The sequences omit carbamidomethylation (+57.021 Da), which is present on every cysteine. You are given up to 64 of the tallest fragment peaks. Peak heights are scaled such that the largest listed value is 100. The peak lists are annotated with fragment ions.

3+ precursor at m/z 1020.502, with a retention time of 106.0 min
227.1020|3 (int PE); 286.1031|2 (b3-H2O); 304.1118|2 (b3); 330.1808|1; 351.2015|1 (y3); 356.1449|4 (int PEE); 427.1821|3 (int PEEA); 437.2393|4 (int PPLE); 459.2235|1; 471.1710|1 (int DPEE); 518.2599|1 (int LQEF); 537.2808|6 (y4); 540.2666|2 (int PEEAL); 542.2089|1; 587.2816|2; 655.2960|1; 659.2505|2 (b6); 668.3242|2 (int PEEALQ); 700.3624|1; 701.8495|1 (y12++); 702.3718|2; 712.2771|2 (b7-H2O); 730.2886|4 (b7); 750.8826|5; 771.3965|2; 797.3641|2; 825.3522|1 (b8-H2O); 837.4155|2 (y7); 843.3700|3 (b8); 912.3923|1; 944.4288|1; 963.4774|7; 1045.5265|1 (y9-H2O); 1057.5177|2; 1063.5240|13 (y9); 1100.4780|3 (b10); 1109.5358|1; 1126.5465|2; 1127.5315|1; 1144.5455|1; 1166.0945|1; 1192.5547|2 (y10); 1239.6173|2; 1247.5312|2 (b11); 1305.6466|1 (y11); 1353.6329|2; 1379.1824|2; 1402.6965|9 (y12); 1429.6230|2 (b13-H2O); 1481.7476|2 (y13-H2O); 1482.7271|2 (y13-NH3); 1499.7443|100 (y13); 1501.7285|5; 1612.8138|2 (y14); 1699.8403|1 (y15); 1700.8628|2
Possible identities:
#1 TSDPEEALQEFLSIPPLEPEKGDWGFK, 0.99
Modifications: none; Formula: C140H207N31O46; Theoretical neutral mass: 3058.4811 Da; Cleavages seen: 16 of 26; From protein: COP9 signalosome complex subunit 2 (SMACR_01284, A0A8S8ZWB1); Location: 43-69; Organism: Sordaria macrospora; Precursor neutral mass: 3058.484 Da; Residues whose order the peaks leave open: T1-D3, P4-E6, Q9-E10, P19-E20, K21-D23, G25-K27

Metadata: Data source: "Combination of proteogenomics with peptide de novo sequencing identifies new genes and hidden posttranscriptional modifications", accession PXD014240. The analysed material came from Sordaria macrospora. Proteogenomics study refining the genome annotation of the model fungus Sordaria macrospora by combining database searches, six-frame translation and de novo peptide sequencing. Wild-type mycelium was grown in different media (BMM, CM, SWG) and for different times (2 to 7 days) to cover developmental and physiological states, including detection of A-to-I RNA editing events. Recorded for this sample: strain: R19027 (wild type); genotype: wild type; genome: PRJNA391581; material: mycelium; time: 7 days; medium: BMM liquid medium; method: trypsin digestion, pH 8. Enzyme used for proteolysis: trypsin.